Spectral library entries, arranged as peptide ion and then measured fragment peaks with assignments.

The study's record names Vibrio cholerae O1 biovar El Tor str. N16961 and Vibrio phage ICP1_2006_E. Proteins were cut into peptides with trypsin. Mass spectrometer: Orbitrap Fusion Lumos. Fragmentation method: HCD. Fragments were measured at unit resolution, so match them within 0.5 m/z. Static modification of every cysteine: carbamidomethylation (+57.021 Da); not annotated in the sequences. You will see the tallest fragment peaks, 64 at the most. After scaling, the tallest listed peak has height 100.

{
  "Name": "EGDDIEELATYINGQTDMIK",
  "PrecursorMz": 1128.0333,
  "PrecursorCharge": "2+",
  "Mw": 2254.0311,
  "data": [[169.0, 35], [201.1, 31], [217.0, 35], [229.1, 52], [231.0, 48], [239.0, 100], [241.1, 55], [243.1, 71], [250.9, 39], [259.1, 52], [260.2, 31], [265.2, 34], [284.1, 38], [302.1, 33, "b3+"], [318.1, 37], [368.3, 43], [371.0, 40], [385.1, 36], [391.2, 38, "y3+"], [399.1, 100], [417.0, 70, "b4+"], [427.3, 38], [473.3, 42], [484.0, 80], [485.0, 52], [487.9, 34], [501.0, 40], [502.0, 54], [512.2, 38], [526.1, 50], [527.2, 39], [528.0, 41], [530.1, 39, "b5+"], [553.1, 34], [573.1, 32], [578.1, 33], [587.1, 43], [602.0, 35], [607.2, 52, "y5+"], [616.0, 52], [631.2, 47], [649.1, 33], [650.0, 50], [659.1, 58, "b6+"], [690.8, 33], [731.2, 49], [742.1, 37], [748.6, 37], [784.2, 44], [792.3, 58, "y7+"], [807.2, 46], [824.9, 34], [842.1, 40], [865.1, 42], [889.2, 40], [898.7, 34], [906.3, 75, "y8+"], [1019.4, 37, "y9+"], [1052.3, 36], [1058.0, 42], [1175.4, 33], [1182.5, 34, "y10+"], [1283.6, 69, "y11+"], [1354.6, 54, "y12+"]]
}
Reliability: almost certain

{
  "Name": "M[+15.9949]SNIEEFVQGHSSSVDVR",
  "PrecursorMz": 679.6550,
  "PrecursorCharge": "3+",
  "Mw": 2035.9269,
  "data": [[159.1, 10], [169.1, 22], [175.1, 27, "y1+"], [195.1, 8, "y3++"], [197.1, 11], [200.1, 9], [207.1, 20], [213.1, 9], [228.1, 10], [235.0, 29, "b2+"], [239.2, 20], [241.1, 7], [243.1, 9], [248.1, 10], [257.1, 8, "y2-NH3+"], [259.1, 14], [263.1, 11], [274.1, 100, "y2+"], [275.1, 19], [285.1, 8], [288.1, 17, "y5++"], [303.2, 18], [325.1, 10], [349.0, 12, "b3+"], [350.0, 13], [372.0, 7, "y3-NH3+"], [387.1, 14], [388.0, 8], [405.9, 20], [421.1, 9], [424.1, 15], [463.3, 10, "y9-H2O++"], [466.1, 11], [469.9, 14], [486.1, 10], [498.2, 10], [515.2, 35], [518.4, 9], [528.0, 11], [540.2, 14], [580.2, 39], [614.2, 38], [615.4, 17], [636.3, 8], [662.2, 19, "y6+"], [670.4, 8], [742.4, 37], [743.4, 12], [749.2, 19, "y7+"], [750.2, 16], [810.3, 21], [811.4, 8], [841.4, 14], [887.4, 9], [934.2, 23], [938.5, 58], [939.5, 31], [943.3, 20, "y9+"], [944.3, 17], [1053.3, 18], [1054.4, 12], [1071.4, 14, "y10+"], [1072.4, 8, "y10+ M+1"], [1171.4, 10]]
}
Reliability: almost certain

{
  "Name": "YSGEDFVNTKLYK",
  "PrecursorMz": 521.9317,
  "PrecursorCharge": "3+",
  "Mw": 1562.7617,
  "data": [[129.1, 19, "y1-H2O+"], [130.0, 14], [136.1, 100, "Y immonium"], [137.1, 16], [141.0, 6], [145.0, 6], [147.0, 7, "y1+"], [159.0, 8], [178.0, 14], [184.1, 10], [187.1, 13], [188.1, 5], [195.1, 5], [223.1, 21, "a2+"], [224.1, 10], [227.0, 5], [230.2, 10], [233.1, 5, "b2-H2O+"], [235.0, 13], [236.1, 6], [239.1, 69], [240.1, 47], [246.0, 5], [251.1, 27, "b2+"], [252.0, 14], [254.0, 6], [263.0, 8], [266.1, 6], [267.0, 6], [274.1, 5], [290.0, 5, "b3-H2O+"], [292.0, 10, "y2-H2O+"], [293.0, 10, "y2-NH3+"], [294.0, 14], [295.0, 6], [302.0, 11], [306.0, 5], [308.0, 5, "b3+"], [310.1, 14, "y2+"], [311.1, 6], [326.1, 8], [344.1, 7], [364.0, 8], [371.1, 6], [381.0, 6], [382.1, 13], [389.0, 6], [390.0, 7], [422.2, 40], [423.1, 10], [433.9, 6], [440.3, 6], [457.2, 7], [458.2, 23], [460.0, 6], [462.1, 23], [486.1, 6], [502.1, 40], [504.1, 26], [507.2, 6], [551.2, 6, "y4+"], [766.3, 8, "y6+"], [767.2, 7], [866.3, 6]]
}
Reliability: almost certain

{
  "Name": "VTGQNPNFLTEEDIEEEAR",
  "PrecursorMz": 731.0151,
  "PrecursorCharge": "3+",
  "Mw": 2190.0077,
  "data": [[167.1, 7], [173.0, 7, "a2+"], [175.1, 18, "y1+"], [184.1, 8, "b2-NH3+"], [187.1, 7], [201.1, 15, "b2+"], [203.0, 8], [212.1, 21], [213.1, 8], [231.0, 7], [239.1, 12], [240.1, 8], [241.1, 10], [246.1, 19, "y2+"], [263.0, 100], [263.9, 7], [301.1, 11], [312.1, 8], [326.0, 8], [343.1, 23], [356.1, 9, "b7++"], [357.9, 12], [359.1, 21], [360.0, 10], [375.1, 11, "y3+"], [377.2, 11], [386.2, 12, "b4+"], [427.2, 7], [440.2, 9], [441.0, 8], [449.7, 10], [458.1, 8], [459.6, 8], [472.1, 7], [473.1, 10], [482.0, 11], [499.1, 8], [500.1, 8, "b5+"], [501.1, 7], [504.2, 14, "y4+"], [582.2, 8], [613.2, 10], [615.1, 7, "y5-H2O+"], [633.2, 31, "y5+"], [634.3, 16, "y5+ M+1"], [696.2, 10], [711.2, 10, "b7+"], [712.2, 7], [746.2, 15, "y6+"], [747.2, 18], [798.3, 10, "y13++"], [842.3, 8], [861.3, 13, "y7+"], [862.3, 19], [898.3, 11], [952.3, 7], [987.4, 8], [990.3, 14, "y8+"], [991.3, 11, "y8+ M+1"], [1068.4, 7], [1119.3, 10, "y9+"], [1200.5, 16], [1221.5, 10], [1222.4, 10]]
}
Reliability: almost certain